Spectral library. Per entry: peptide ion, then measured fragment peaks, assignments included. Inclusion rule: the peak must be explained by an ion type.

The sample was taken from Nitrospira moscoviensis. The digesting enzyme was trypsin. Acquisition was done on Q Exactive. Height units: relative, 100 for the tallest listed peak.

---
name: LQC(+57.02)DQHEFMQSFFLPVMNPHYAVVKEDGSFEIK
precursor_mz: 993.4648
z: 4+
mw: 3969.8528
mz: [1718.851,1484.763,1321.695,1317.526,1189.468,1151.584,1137.090,1080.538,1058.431,1052.517,982.473,924.437,916.956,911.371,859.939,811.402,795.386,776.323,767.314,703.287,702.787,694.282,693.785,680.361,659.277,442.212,398.178,382.174,328.167]
I: [25,25,38,14,31,25,13,100,26,21,19,12,10,13,29,24,16,12,12,24,15,27,20,29,10,30,9,11,17]
assignment: ["y15","y13","y12","b10","b9","y10","y20 2+","y19 2+","b8","y9","y17 2+","y8","y16 2+","b7","y15 2+","y14 2+","y7","b12 2+","b12-H2O 2+","b11 2+ iso1","b11 2+","b11-NH3 2+","b11-H2O 2+","y6","b10 2+","internal-PVMN","internal-PHY","internal-SFF","internal-PVM"]
Posterior probability: 99%

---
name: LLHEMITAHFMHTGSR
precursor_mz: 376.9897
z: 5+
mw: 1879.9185
mz: [835.384,817.369,688.320,670.310,572.768,557.279,540.259,539.268,522.246,511.233,486.726,477.721,420.217,418.196,380.190,324.818,319.172,279.142,270.136,210.611,175.118]
I: [98,26,50,25,29,54,22,36,26,39,69,23,100,28,68,21,66,46,80,33,55]
assignment: ["y7","y7-H2O","y6","y6-H2O","y10 2+","y5","y5-NH3","y5-H2O","y9 2+","internal-LHEM","y8 2+","y8-H2O 2+","y4","y7 2+","internal-LHE","y8 3+","y3","y5 2+","y5-H2O 2+","y4 2+","y1"]
Posterior probability: 98%